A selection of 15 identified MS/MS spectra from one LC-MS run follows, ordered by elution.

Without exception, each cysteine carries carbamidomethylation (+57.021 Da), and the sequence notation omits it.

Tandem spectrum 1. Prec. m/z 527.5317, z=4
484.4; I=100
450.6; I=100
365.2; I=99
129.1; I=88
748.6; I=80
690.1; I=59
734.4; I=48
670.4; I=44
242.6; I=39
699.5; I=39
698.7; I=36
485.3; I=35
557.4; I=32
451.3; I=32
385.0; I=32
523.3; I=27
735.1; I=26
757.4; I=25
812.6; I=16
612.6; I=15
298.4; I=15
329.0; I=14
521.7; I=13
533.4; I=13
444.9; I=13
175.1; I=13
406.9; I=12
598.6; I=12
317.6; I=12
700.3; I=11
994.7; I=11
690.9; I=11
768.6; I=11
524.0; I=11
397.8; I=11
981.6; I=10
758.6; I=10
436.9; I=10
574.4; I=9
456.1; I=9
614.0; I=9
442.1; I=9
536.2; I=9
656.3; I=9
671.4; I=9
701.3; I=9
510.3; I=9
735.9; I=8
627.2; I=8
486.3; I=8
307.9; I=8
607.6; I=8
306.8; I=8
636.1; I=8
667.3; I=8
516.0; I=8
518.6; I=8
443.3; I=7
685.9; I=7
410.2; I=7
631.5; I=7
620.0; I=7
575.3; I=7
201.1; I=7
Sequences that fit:
1) WRDRDPSEAPEGVKPVIR (0.99)
PTMs: none
Calculated mass: 2106.0970 Da
Mass error: +0.3 ppm
Matched intensity: 51%
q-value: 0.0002
Neutral mass: 2106.098 Da
Peaks accounted for: 175.1 y1, 242.6 y4^2, 306.8 y5^2, 307.9 b4^2, 365.2 b5^2, 385.0 y7^2, 484.4 y4, 485.3 y4+i, 521.7 b8^2, 523.3 parent-H2O^4, 533.4 y10^2, 557.4 b9^2, 574.4 b15^3, 607.6 b16^3, 612.6 y5, 670.4 b11^2, 690.1 y13^2, 698.7 b12^2, 748.6 b13^2, 768.6 y7, 812.6 b14^2, 994.7 y9

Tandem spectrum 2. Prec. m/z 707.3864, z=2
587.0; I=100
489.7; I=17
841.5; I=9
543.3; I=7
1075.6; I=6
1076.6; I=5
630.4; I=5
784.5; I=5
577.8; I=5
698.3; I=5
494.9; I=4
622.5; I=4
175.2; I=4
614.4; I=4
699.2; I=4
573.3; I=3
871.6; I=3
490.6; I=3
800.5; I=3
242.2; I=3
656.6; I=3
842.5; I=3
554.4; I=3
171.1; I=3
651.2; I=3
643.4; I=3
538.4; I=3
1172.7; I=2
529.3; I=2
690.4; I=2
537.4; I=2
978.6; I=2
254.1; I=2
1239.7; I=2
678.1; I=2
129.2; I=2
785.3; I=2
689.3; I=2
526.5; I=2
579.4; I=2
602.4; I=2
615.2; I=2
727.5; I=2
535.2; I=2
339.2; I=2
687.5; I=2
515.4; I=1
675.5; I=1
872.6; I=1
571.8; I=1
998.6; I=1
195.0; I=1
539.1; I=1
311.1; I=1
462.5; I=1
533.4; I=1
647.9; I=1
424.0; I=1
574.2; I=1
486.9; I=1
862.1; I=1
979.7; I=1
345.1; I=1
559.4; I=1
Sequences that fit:
1) LGAPPHGGIAPGVDR (0.99)
PTMs: none
Calculated mass: 1412.7524 Da
Mass error: +4.1 ppm
Matched intensity: 75%
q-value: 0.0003
Neutral mass: 1412.758 Da
Peaks accounted for: 171.1 b2, 175.2 y1, 242.2 b3, 489.7 y10^2, 529.3 y11-H2O^2, 538.4 y11^2, 543.3 y5, 573.3 b6, 574.2 b6+i, 577.8 y12-H2O^2, 587.0 y12^2, 614.4 y6, 615.2 y6+i, 622.5 y13^2, 630.4 b7, 784.5 y8, 785.3 y8+i, 800.5 b9, 841.5 y9, 842.5 y9+i, 871.6 b10, 872.6 b10+i, 978.6 y10, 979.7 y10+i, 1075.6 y11, 1076.6 y11+i, 1172.7 y12, 1239.7 b14

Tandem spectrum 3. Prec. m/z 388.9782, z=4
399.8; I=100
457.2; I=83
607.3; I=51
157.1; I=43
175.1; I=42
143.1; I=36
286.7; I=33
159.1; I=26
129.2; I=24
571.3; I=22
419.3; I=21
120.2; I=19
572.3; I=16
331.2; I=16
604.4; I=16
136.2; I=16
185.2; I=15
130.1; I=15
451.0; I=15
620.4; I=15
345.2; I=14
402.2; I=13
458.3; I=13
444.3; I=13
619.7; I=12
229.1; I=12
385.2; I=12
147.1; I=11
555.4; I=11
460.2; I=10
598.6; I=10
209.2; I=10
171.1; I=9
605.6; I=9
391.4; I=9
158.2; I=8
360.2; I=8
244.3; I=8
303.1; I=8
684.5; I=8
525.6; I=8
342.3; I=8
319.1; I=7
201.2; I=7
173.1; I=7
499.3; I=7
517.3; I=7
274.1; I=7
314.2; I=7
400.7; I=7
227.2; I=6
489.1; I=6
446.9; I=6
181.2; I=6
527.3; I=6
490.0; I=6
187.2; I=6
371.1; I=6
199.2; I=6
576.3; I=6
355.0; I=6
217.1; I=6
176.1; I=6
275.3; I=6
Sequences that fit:
1) ALLSVRDPEAVARR (0.99)
PTMs: none
Calculated mass: 1551.8845 Da
Mass error: -0.5 ppm
Matched intensity: 40%
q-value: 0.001
Neutral mass: 1551.884 Da
Peaks accounted for: 157.1 a2 or y1-H2O, 175.1 y1, 185.2 b2, 286.7 y5^2, 314.2 y2-NH3, 331.2 y2, 385.2 b4, 399.8 y7^2, 402.2 y3, 457.2 y8^2, 555.4 y5-NH3, 572.3 y5

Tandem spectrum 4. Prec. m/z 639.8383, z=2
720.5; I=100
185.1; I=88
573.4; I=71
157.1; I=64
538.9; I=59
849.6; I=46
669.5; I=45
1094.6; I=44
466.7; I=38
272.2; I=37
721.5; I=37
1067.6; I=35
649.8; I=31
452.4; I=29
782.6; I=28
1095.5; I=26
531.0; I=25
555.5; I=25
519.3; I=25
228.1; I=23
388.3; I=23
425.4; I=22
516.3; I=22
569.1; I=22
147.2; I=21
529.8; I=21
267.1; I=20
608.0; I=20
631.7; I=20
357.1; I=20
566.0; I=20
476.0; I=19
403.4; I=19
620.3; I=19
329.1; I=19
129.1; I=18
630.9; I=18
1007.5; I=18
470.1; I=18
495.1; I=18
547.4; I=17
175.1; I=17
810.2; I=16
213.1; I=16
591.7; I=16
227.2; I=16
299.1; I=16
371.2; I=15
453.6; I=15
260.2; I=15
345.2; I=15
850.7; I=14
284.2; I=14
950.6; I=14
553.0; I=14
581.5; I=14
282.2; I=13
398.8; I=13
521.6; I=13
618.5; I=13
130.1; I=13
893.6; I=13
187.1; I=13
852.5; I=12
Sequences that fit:
1) LASGTEFGGAQLK (0.99)
PTMs: none
Calculated mass: 1277.6616 Da
Mass error: +0.4 ppm
Matched intensity: 46%
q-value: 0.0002
Neutral mass: 1277.662 Da
Peaks accounted for: 129.1 y1-H2O, 147.2 y1, 157.1 a2, 185.1 b2, 260.2 y2, 272.2 b3, 329.1 b4, 371.2 y3-NH3, 388.3 y3, 425.4 y8^2, 476.0 y9^2, 516.3 y5, 573.4 y6, 630.9 parent-H2O^2, 720.5 y7, 721.5 y7+i, 849.6 y8, 850.7 y8+i, 950.6 y9, 1007.5 y10, 1094.6 y11, 1095.5 y11+i

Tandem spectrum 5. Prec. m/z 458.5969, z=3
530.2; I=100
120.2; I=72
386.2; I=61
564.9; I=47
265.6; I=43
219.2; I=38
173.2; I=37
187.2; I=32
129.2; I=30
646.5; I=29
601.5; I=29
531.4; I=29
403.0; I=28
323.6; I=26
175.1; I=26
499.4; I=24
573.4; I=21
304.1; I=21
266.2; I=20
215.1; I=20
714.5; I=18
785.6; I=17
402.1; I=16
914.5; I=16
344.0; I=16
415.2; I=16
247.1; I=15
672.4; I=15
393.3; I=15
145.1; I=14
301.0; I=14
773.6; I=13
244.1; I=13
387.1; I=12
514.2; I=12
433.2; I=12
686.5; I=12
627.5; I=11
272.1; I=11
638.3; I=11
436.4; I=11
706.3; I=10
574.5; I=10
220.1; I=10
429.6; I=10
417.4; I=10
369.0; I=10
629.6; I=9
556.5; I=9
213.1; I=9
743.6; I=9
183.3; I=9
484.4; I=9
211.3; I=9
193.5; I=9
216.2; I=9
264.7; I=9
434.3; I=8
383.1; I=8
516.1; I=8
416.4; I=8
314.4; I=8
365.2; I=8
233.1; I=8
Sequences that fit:
1) VKLFITAAPEER (0.99)
PTMs: none
Calculated mass: 1372.7715 Da
Mass error: -1.9 ppm
Matched intensity: 33%
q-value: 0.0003
Neutral mass: 1372.769 Da
Peaks accounted for: 120.2 F immonium, 175.1 y1, 265.6 y4^2, 304.1 y2, 415.2 y3-H2O, 433.2 y3, 530.2 y4, 531.4 y4+i, 564.9 y10-H2O^2, 573.4 a5, 638.3 y11^2, 672.4 y6

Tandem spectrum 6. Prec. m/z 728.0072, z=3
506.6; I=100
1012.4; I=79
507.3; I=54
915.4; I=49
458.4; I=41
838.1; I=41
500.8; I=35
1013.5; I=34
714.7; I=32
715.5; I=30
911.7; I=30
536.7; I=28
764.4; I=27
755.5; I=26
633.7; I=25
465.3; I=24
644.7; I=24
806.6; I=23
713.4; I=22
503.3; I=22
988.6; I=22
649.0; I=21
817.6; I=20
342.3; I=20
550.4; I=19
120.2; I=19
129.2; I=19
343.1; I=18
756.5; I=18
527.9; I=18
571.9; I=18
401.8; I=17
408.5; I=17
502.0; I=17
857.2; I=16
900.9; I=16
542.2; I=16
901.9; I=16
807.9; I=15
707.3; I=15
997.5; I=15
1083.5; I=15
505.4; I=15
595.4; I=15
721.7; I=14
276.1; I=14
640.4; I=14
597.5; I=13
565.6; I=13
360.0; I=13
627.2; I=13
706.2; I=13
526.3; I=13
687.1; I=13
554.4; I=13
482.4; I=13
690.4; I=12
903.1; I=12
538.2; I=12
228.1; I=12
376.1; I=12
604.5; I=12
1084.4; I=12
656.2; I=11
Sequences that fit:
1) FQKVPEDALAAPCGCYAER (0.90)
PTMs: only the fixed ones
Calculated mass: 2180.9983 Da
Mass error: +0.7 ppm
Matched intensity: 31%
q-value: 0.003
Neutral mass: 2181.000 Da
Peaks accounted for: 276.1 b2, 458.4 b8^2 or y7^2, 503.3 b4, 506.6 y8^2, 538.2 y4, 542.2 y9^2, 550.4 b10^2, 714.7 b13^2, 915.4 y7, 1012.4 y8, 1013.5 y8+i, 1083.5 y9, 1084.4 y9+i

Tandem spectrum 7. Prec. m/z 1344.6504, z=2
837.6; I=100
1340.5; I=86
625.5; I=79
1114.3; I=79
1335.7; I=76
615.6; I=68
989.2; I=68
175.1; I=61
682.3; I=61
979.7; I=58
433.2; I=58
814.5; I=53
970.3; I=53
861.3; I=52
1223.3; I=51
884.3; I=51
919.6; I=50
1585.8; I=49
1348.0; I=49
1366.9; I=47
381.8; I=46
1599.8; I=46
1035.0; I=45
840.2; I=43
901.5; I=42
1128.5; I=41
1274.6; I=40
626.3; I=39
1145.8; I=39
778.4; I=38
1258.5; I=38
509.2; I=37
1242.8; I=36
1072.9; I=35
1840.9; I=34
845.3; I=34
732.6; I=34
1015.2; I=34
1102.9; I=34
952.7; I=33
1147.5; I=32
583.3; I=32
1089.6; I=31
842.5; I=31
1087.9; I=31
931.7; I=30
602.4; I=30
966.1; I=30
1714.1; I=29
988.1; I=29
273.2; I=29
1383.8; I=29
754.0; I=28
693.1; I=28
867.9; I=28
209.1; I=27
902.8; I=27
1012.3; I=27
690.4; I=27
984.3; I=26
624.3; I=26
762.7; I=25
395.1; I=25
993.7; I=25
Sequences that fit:
1) GQTGLSVAFDLPTQTGYDPDHELAR (0.90)
PTMs: none
Calculated mass: 2687.2827 Da
Mass error: +1.3 ppm
Matched intensity: 21%
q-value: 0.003
Neutral mass: 2687.286 Da
Peaks accounted for: 175.1 y1, 625.5 y5, 626.3 b7-NH3, 837.6 y7, 861.3 b9, 952.7 y8, 988.1 y17^2, 1089.6 b11, 1335.7 parent-H2O^2, 1383.8 y12-H2O, 1599.8 y14

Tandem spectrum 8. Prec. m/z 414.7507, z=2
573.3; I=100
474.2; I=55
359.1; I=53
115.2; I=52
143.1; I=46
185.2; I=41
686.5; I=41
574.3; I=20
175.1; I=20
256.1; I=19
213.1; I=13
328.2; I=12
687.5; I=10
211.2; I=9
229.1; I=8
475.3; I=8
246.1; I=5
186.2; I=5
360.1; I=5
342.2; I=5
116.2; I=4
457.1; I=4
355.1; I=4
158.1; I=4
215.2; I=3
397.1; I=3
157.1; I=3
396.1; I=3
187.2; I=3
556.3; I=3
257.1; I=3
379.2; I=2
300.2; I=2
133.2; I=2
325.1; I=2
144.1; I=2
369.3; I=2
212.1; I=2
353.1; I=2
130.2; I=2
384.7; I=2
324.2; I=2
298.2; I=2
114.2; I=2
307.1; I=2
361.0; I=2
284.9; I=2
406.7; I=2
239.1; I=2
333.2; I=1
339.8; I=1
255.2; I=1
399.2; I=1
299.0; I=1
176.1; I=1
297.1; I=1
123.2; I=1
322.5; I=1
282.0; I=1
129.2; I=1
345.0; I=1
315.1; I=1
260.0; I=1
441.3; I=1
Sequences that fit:
1) ALAVDIAR (0.99)
PTMs: none
Calculated mass: 827.4865 Da
Mass error: +0.4 ppm
Matched intensity: 57%
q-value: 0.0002
Neutral mass: 827.487 Da
Peaks accounted for: 158.1 y1-NH3, 175.1 y1, 185.2 b2, 229.1 y2-NH3, 246.1 y2, 256.1 b3, 342.2 y3-NH3, 355.1 b4, 359.1 y3, 360.1 y3+i, 379.2 y7^2, 474.2 y4, 475.3 y4+i, 556.3 y5-NH3, 573.3 y5, 574.3 y5+i

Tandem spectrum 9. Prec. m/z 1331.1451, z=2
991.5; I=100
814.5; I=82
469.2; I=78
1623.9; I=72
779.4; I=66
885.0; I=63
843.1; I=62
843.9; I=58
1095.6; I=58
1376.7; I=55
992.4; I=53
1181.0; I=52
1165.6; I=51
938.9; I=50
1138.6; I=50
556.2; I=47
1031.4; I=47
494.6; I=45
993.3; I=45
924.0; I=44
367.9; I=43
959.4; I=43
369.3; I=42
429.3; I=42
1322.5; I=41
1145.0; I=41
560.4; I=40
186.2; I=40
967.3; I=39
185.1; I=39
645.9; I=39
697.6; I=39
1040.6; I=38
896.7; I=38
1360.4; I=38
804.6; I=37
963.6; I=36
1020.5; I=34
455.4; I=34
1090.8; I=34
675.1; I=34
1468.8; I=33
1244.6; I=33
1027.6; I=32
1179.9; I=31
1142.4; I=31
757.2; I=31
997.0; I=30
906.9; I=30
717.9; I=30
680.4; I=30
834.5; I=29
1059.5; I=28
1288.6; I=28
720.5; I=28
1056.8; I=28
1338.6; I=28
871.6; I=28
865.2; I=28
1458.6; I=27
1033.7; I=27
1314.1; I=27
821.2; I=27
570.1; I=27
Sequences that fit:
1) DADGKVIDGNAETGVEVPDVWTFAR (0.90)
PTMs: none
Calculated mass: 2660.2718 Da
Mass error: +1.4 ppm
Matched intensity: 21%
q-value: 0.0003
Neutral mass: 2660.276 Da
Peaks accounted for: 494.6 y4, 680.4 y5, 779.4 y6, 814.5 b8, 871.6 b9, 991.5 y8, 992.4 y8+i, 1056.8 b11, 1090.8 y9, 1181.0 y22^2, 1322.5 parent-H2O^2

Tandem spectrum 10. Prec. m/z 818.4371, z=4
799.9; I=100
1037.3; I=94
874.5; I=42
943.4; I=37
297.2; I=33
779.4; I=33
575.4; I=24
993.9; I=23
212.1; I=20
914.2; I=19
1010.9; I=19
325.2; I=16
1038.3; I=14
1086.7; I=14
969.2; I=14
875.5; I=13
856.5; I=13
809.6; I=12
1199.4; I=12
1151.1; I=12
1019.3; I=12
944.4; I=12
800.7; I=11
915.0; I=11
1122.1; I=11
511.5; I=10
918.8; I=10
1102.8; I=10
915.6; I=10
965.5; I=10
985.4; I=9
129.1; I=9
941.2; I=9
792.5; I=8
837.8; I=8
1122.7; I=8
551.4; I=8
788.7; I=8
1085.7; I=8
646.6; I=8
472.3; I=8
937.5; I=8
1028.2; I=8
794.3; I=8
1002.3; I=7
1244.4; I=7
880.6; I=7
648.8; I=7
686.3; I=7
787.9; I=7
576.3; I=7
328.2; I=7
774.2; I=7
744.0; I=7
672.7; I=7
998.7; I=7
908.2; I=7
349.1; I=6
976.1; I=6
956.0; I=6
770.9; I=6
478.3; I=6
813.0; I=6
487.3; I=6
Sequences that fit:
1) DLAKFEGIPGGISTGGNVAAALELAGRPEFQGK (0.99)
PTMs: none
Calculated mass: 3269.7044 Da
Mass error: +4.5 ppm
Matched intensity: 50%
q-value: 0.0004
Neutral mass: 3269.719 Da
Peaks accounted for: 129.1 y1-H2O, 575.4 b5, 576.3 b5+i, 686.3 b6-H2O, 744.0 y14^2, 779.4 y15^2, 799.9 y25^3, 837.8 y26^3, 874.5 b8, 875.5 b8+i, 943.4 y19^2, 993.9 y20^2, 1028.2 y21-H2O^2, 1037.3 y21^2, 1102.8 y10, 1122.1 y23^2, 1151.1 y24^2, 1199.4 y25^2

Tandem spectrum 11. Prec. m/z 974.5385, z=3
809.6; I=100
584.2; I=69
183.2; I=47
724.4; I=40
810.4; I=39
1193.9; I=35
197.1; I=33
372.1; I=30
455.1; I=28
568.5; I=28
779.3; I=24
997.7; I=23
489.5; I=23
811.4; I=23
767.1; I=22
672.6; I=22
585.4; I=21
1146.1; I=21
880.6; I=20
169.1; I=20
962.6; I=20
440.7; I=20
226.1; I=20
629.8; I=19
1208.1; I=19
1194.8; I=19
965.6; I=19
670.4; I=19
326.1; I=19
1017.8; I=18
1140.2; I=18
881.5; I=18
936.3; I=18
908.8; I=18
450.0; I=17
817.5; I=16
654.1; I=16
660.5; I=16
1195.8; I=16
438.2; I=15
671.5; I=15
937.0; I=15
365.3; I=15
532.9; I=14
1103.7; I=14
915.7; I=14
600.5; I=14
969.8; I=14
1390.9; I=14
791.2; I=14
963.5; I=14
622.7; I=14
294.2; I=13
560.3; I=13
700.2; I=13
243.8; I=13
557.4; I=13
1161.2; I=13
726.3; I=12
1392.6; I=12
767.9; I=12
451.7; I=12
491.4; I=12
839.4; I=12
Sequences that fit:
1) RLVALEESVPVPVPLDELGVPQPDPQK (0.90)
PTMs: none
Calculated mass: 2920.5910 Da
Mass error: +0.9 ppm
Matched intensity: 34%
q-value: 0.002
Neutral mass: 2920.594 Da
Peaks accounted for: 372.1 y3, 450.0 b8^2, 455.1 y8^2, 584.2 y5, 585.4 y5+i, 767.1 y14^2, 809.6 y7, 810.4 y7+i, 880.6 b8-H2O, 908.8 y8, 965.6 y9, 997.7 b9, 1193.9 b11, 1194.8 b11+i

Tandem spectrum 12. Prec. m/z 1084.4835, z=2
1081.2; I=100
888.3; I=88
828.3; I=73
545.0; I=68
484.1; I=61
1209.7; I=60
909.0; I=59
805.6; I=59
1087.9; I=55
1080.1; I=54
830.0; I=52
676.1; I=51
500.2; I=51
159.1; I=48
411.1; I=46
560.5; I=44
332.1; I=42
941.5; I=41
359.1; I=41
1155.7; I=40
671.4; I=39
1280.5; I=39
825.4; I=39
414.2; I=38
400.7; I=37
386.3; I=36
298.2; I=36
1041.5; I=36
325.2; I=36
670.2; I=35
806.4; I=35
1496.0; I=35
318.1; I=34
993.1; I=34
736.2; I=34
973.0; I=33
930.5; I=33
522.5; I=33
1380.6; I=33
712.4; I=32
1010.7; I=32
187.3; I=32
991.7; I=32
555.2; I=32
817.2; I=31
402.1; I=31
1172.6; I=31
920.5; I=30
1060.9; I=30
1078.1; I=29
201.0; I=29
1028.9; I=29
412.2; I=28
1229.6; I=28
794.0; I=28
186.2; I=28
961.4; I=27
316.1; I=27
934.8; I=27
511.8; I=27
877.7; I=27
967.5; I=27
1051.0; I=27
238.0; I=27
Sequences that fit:
1) SAEAADEDVAEIMAENMMLK (0.90)
PTMs: none
Calculated mass: 2166.9483 Da
Mass error: +1.9 ppm
Matched intensity: 15%
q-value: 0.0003
Neutral mass: 2166.952 Da
Peaks accounted for: 159.1 b2, 359.1 b4, 545.0 b6, 888.3 b9, 967.5 y8, 1209.7 y10, 1280.5 y11

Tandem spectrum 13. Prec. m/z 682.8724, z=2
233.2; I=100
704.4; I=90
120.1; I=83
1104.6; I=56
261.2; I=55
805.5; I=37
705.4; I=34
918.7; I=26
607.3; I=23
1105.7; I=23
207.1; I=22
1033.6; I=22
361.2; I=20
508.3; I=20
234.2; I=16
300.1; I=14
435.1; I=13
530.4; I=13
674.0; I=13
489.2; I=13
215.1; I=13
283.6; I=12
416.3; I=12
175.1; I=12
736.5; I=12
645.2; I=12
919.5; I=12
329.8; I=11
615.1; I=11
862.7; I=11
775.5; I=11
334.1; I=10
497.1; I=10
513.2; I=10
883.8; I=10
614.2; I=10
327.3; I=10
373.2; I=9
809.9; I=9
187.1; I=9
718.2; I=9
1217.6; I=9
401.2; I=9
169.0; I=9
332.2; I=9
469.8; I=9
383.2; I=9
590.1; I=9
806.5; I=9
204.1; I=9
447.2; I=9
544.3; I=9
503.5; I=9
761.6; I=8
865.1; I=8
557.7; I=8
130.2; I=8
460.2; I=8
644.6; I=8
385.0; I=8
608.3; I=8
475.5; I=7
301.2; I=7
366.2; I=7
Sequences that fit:
1) FLADLTPFVWR (0.99)
PTMs: none
Calculated mass: 1363.7289 Da
Mass error: +1.0 ppm
Matched intensity: 51%
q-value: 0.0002
Neutral mass: 1363.730 Da
Peaks accounted for: 175.1 y1, 233.2 a2, 261.2 b2, 332.2 b3, 361.2 y2, 447.2 b4, 460.2 y3 or y7^2, 607.3 y4, 608.3 y4+i, 674.0 parent-H2O^2, 704.4 y5, 705.4 y5+i, 805.5 y6, 806.5 y6+i, 918.7 y7, 1033.6 y8, 1104.6 y9, 1105.7 y9+i, 1217.6 y10

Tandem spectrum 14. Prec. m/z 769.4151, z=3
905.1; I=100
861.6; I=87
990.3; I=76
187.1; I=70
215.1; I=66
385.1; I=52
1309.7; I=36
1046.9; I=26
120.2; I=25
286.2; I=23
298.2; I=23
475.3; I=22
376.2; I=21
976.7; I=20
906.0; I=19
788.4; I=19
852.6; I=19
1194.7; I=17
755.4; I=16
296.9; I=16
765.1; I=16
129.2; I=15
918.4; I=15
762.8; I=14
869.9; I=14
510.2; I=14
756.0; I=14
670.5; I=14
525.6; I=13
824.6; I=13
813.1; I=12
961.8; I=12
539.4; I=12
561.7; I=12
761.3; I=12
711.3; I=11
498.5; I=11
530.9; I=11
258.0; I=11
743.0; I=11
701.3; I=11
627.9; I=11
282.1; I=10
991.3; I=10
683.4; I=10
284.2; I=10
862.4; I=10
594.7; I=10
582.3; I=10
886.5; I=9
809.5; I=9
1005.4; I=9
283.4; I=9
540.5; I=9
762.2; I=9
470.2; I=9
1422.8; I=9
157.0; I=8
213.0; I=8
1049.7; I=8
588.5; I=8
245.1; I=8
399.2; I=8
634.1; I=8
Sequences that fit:
1) DVIGLSPDSIDFAGMSLIVTKK (0.99)
PTMs: none
Calculated mass: 2305.2239 Da
Mass error: -0.2 ppm
Matched intensity: 61%
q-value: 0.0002
Neutral mass: 2305.223 Da
Peaks accounted for: 120.2 F immonium, 187.1 a2, 215.1 b2, 376.2 y3, 385.1 b4, 399.2 y11^3 or b8^2, 470.2 a5, 475.3 y4, 588.5 y5, 683.4 y6-H2O, 701.3 y6, 755.4 y14^2, 788.4 y7, 813.1 y15^2, 852.6 y16-H2O^2, 861.6 y16^2, 905.1 y17^2, 961.8 y18^2, 976.7 y9, 990.3 y19^2, 1046.9 y20^2, 1194.7 y11, 1309.7 y12, 1422.8 y13

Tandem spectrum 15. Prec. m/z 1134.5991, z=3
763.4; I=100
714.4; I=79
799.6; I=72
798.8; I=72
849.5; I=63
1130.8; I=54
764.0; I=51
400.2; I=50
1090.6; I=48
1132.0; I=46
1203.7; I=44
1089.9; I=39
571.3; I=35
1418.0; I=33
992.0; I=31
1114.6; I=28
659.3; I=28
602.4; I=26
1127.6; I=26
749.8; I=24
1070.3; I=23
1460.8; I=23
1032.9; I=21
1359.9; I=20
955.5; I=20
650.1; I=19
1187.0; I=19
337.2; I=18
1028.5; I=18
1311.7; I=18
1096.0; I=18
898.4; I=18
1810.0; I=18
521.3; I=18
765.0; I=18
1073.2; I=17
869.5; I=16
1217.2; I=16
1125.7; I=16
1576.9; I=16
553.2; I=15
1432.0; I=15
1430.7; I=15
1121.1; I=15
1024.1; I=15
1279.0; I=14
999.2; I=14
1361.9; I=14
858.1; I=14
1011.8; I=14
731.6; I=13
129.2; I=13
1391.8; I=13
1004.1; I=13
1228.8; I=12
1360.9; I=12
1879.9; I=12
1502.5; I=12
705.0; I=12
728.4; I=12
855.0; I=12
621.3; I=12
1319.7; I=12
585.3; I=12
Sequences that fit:
1) (pyro)-QPQFSPLKMEEQVAVIYAGVNGYLDKLPVGK (0.90)
PTMs: cyclisation to pyroglutamate on the N-terminus
Calculated mass: 3400.7741 Da
Mass error: +0.4 ppm
Matched intensity: 33%
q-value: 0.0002
Neutral mass: 3400.775 Da
Peaks accounted for: 129.2 y1-H2O, 337.2 b3, 400.2 y4, 571.3 b5, 585.3 b10^2, 602.4 y11^2, 650.1 b11^2, 763.4 b13^2 or b7-H2O, 798.8 b14^2, 869.5 y8, 1032.9 y9, 1089.9 y10, 1203.7 y11, 1311.7 y24^2, 1359.9 y13, 1360.9 y13+i, 1430.7 y14, 1576.9 y15-NH3

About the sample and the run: In terms of species, the sample is from Methylorubrum extorquens PA1. Conditions of this sample: strain: PA1; material: bacterial cells. Enzyme used for proteolysis: trypsin. Acquired on Orbitrap Fusion with HCD. Low-resolution MS/MS; allow 0.5 m/z on fragment masses.